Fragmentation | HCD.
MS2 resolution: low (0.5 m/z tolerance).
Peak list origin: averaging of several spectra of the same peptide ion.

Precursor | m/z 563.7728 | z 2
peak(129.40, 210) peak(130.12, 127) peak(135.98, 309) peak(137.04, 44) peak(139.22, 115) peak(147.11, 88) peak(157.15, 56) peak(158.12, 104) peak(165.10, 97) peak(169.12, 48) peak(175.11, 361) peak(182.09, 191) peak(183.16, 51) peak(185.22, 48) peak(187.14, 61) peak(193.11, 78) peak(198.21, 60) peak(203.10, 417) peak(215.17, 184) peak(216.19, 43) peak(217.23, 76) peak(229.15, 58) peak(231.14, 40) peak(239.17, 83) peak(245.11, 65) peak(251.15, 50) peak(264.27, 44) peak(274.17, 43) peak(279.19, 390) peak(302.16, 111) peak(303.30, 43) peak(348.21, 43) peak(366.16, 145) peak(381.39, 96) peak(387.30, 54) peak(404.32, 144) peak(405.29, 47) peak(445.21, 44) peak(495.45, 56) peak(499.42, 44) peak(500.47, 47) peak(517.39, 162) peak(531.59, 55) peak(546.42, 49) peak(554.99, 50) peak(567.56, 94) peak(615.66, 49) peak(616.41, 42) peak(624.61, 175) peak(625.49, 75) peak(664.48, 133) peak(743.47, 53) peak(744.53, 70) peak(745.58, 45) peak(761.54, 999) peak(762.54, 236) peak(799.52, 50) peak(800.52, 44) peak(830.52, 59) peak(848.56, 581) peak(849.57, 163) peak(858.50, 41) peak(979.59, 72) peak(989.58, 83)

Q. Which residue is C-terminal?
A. R, that is, arginine.

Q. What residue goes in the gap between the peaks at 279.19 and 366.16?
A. For a gap of 86.97, the match is serine (S), with residue mass 87.03.

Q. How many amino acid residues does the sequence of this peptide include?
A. 9 residues in total.

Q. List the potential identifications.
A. M[Oxidation]MSPFLTQR
Est. probability: 90%
Also possible: MM[Oxidation]SPFLTQR (10%)
The fragments leave the site open.

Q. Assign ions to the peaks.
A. y1-H2O (157.15), y1-NH3 (158.12), y1 (175.11), a2 (251.15), b2 (279.19), y2 (303.30), b3-H2O (348.21), b3 (366.16), y6^2 (381.39), y3-NH3 (387.30), y3 (404.32), y3 isotope (405.29), b4-H2O (445.21), y4-H2O (499.42), y4 (517.39), parent-H2O^2 (554.99), y5 (664.48), y6-H2O (743.47), y6-NH3 (744.53), y6 (761.54), y6 isotope (762.54), y7-H2O (830.52), y7 (848.56), y7 isotope (849.57), y8 (979.59)

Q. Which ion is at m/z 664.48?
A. At m/z 664.48: y5, corresponding to the last 5 residues (FLTQR), charge 1+.

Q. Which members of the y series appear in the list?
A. y1, y2, y3, y4, y5, y6, y7 and y8.

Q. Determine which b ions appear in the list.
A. b2 and b3.